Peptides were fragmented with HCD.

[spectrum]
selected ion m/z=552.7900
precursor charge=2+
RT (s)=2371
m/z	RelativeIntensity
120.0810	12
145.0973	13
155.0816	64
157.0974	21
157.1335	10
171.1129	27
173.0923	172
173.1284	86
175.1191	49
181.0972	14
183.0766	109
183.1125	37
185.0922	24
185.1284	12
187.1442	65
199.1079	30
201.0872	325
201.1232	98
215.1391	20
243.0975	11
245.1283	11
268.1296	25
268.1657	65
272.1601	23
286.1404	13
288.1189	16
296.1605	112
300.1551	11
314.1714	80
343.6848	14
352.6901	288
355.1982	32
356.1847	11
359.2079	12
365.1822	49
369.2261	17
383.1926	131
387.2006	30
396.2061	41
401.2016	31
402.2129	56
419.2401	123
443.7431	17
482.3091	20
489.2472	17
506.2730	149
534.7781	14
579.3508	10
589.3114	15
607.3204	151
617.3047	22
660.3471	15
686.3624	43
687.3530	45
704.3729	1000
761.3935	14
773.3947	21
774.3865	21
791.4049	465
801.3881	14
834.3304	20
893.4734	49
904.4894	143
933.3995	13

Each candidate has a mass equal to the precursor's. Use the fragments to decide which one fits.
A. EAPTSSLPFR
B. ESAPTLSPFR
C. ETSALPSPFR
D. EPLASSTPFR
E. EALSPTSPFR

Option E. A count of matched b and y ions gives 4 for A, 4 for B, 3 for C, 4 for D and 12 for E.

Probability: 0.99
Matched peaks: 175.1191 y1; 419.2401 y3; 506.2730 y4; 607.3204 y5; 704.3729 y6; 352.6901 y6^2; 791.4049 y7; 396.2061 y7^2; 904.4894 y8; 201.0872 b2; 314.1714 b3; 401.2016 b4; 402.2129 y3-NH3; 489.2472 y4-NH3; 589.3114 y5-H2O; 686.3624 y6-H2O; 687.3530 y6-NH3; 343.6848 y6-H2O^2; 773.3947 y7-H2O; 387.2006 y7-H2O^2; 443.7431 y8-H2O^2; 183.0766 b2-H2O; 296.1605 b3-H2O; 383.1926 b4-H2O; 173.0923 a2; 157.0974 int SP-CO; 157.1335 int AL-CO; 171.1129 int PT-CO; 173.1284 int LS-CO; 181.0972 int PT-H2O; 183.1125 int LS-H2O; 185.0922 int SP; 185.1284 int AL; 199.1079 int PT; 201.1232 int LS; 245.1283 int PF; 268.1296 int SPT-H2O; 272.1601 int ALS; 286.1404 int SPT; 120.0810 immonium F